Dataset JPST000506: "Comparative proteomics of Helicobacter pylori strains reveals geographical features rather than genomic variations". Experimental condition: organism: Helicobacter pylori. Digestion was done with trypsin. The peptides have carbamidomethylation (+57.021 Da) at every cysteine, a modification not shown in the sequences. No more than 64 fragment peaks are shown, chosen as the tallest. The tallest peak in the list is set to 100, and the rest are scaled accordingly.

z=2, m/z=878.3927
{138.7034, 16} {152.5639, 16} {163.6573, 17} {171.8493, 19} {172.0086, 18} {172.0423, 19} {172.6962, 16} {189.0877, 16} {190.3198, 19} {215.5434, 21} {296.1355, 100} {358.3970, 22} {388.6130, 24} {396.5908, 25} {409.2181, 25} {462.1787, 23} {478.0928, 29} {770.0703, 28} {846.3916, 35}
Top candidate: SAHLQM[Oxidation]MAVDEEHNK
Certainty: long shot, 30%
Also possible: SAHLQMM[Oxidation]AVDEEHNK, long shot, 30%; something unlisted, toss-up, 40%
The fragments leave the site open.
Marked peaks for the first candidate: {"b3": 296.1355, "b4": 409.2181, "prec-CH4SO²⁺": 846.3916}